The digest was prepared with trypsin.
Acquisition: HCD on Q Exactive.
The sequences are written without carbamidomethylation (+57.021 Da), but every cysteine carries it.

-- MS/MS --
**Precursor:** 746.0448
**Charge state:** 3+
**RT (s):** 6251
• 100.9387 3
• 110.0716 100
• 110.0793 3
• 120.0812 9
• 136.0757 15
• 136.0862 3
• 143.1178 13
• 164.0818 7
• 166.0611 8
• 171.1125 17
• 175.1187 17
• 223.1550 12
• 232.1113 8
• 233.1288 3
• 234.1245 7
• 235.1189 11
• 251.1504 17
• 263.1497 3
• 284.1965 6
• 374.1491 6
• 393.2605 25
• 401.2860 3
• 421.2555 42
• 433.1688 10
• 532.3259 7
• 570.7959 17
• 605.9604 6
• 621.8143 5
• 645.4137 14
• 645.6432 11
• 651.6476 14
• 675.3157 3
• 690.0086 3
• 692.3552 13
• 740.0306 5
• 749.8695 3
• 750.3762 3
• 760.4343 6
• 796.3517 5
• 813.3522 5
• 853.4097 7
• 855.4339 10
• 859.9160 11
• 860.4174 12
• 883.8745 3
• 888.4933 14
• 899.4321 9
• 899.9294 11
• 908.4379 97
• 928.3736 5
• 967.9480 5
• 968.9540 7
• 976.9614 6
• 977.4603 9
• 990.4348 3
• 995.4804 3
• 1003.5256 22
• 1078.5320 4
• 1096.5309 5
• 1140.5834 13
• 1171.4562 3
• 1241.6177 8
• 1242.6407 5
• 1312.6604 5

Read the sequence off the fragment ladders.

The neutral mass of the precursor (m/z 746.0448, 3+) is 2235.113 Da.

y ladder, read from the C-terminal end, beginning with water plus a proton (19.018):
y1 175.1187: +156.1009 = R
y3 401.2860: +226.1673 = a gap consistent with L/I + L/I
y4 532.3259: +131.0399 = M
y5 645.4137: +113.0878 = L/I
y6 760.4343: +115.0206 = D
y7 888.4933: +128.0590 = Q
y8 1003.5256: +115.0323 = D
y9 1140.5834: +137.0578 = H
y10 1241.6177: +101.0343 = T
y11 1312.6604: +71.0427 = A
How far from the last y ion to MH+? 923.46 = an open gap

From the N-terminus, the b series, with one proton (1.007) as its origin:
b2 171.1125: +170.1052 = a gap (could be A + V, or G + L/I, in either order)
b3 284.1965: +113.0840 = L/I
b4 421.2555: +137.0590 = H
b? 853.4097: +432.1542 = an open gap
b? 995.4804: +142.0707 = a gap consistent with A + A
b? 1096.5309: +101.0505 = T

b 853.4097 plus y 1312.6604 differs from the neutral mass plus two protons by 71.06 = A

These singly charged ions give only part of the sequence: {170.1052}LH{432.1542}AATHDQDLM{226.1673}R. I and L are not distinguished.

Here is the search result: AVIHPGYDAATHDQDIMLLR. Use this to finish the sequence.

- AV: calculated 170.106, observed 170.1052
- PGYD: calculated 432.164, observed 432.1542
- LL: calculated 226.168, observed 226.1673
Calculated mass 2235.111 Da; observed 2235.113 Da.

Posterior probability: 99%
Peak identities: 110.0716 is immonium H | 136.0757 is immonium Y | 143.1178 is a2 | 171.1125 is b2 | 175.1187 is y1 | 223.1550 is int. IH-CO | 235.1189 is int. HP | 251.1504 is int. IH | 284.1965 is b3 | 393.2605 is a4 | 401.2860 is y3 | 421.2555 is b4 | 433.1688 is int. PGYD | 532.3259 is y4 | 570.7959 is y9 2+ | 645.4137 is y5 | 651.6476 is y17 3+ | 692.3552 is y12 2+ | 740.0306 is p-H2O 3+ | 749.8695 is y13 2+ | 750.3762 is y13 2+ 13C | 760.4343 is y6 | 796.3517 is b15 2+ | 853.4097 is b8 | 859.9160 is y15 2+ | 860.4174 is y15 2+ 13C | 888.4933 is y7 | 899.4321 is y16-H2O 2+ | 899.9294 is y16-NH3 2+ | 908.4379 is y16 2+ | 967.9480 is y17-H2O 2+ | 976.9614 is y17 2+ | 977.4603 is y17 2+ 13C | 995.4804 is b10 | 1003.5256 is y8 | 1078.5320 is b11-H2O | 1096.5309 is b11 | 1140.5834 is y9 | 1241.6177 is y10 | 1312.6604 is y11